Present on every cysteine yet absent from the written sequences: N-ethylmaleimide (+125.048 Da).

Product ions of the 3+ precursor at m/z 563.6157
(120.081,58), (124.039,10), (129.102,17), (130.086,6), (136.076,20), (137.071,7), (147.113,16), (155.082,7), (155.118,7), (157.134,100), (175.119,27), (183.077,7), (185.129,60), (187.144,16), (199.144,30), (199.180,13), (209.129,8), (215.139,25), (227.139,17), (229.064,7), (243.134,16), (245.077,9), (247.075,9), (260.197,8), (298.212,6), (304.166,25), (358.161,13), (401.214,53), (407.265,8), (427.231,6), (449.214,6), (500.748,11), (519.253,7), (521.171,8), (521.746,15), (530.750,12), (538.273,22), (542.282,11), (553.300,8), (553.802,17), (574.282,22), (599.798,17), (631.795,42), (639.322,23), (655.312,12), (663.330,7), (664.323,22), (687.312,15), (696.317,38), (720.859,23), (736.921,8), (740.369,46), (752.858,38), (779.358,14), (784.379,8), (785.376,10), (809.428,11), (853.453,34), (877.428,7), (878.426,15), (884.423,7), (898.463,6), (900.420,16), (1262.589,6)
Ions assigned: 175.119 is y1 +R, 401.214 is y3 +PE, 538.273 is y4 +H, 639.322 is y5 +T, 740.369 is y6 +T, 853.453 is y7 +L, 427.231 is y7++, 500.748 is y8++ +M(ox), 574.282 is y9++ +F, 1262.589 is y10 +D, 631.795 is y10++, 696.317 is y11++ +E, 752.858 is y12++ +L, 185.129 is b2 +AL, 298.212 is b3 +L, 542.282 is b5 +ED, 599.798 is y10-CH4SO++, 664.323 is y11-CH4SO++, 687.312 is y11-H2O++, 720.859 is y12-CH4SO++, 157.134 is a2, 187.144 is int LT-CO, 215.139 is int LT, 243.134 is int LE, 245.077 is int ED, 358.161 is int LED, 120.081 is immonium F
Ranking:
#1 ALLEDFM(ox)LTTHPER - 0.99
Modified residues: oxidation on M7
Precursor error: +0.8 ppm
Matched intensity: 65%
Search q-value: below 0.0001
Residues whose order the peaks leave open: A1-L2, P12-E13

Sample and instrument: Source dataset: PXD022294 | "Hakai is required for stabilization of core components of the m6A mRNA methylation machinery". Material from Drosophila melanogaster was analysed. The sample: strain: S2R+; material: cells; genotype: control knockdown (lacZ dsRNA). Proteolysis was carried out with trypsin. Recorded with HCD fragmentation (instrument: Q Exactive Plus).